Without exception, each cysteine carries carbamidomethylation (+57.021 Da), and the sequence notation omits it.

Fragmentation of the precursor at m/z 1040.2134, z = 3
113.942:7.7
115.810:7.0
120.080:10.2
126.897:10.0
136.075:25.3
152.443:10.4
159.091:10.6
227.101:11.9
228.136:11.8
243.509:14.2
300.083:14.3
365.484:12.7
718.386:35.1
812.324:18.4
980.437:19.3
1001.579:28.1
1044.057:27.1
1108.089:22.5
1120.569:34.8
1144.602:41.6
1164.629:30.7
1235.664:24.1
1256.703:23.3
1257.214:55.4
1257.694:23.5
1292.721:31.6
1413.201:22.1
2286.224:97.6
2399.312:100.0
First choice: YDEQALLAQIRPEDLQAYGLIPEFIGR
Confidence: highly likely, 90%
PTMs: none
Monoisotopic mass: 3117.6135 Da
Precursor mass error: +1.6 ppm
From protein: ATP-dependent Clp protease ATP-binding subunit ClpX (clpX, P63789)
Position in protein: 275-301
Species: Staphylococcus aureus
Interpreted peaks: immonium F 120.080 | immonium Y 136.075 | internal PE 227.101 | y(6) 718.386 | y(9) 1001.579 | y(18)++ 1044.057 | y(19)++ 1108.089 | b(20)++ 1144.602 | y(10) 1164.629 | y(11) 1235.664 | y(22)++ 1256.703 | y(22)++ isotope 1257.214 | y(20) 2286.224 | y(21) 2399.312

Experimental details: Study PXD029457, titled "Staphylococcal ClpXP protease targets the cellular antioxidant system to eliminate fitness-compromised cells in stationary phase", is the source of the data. In terms of species, the sample is from Staphylococcus aureus. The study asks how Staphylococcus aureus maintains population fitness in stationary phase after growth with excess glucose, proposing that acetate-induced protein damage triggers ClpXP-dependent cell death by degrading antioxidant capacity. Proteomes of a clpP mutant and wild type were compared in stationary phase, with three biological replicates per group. Protease: trypsin. The instrument in this experiment was Orbitrap Fusion Lumos.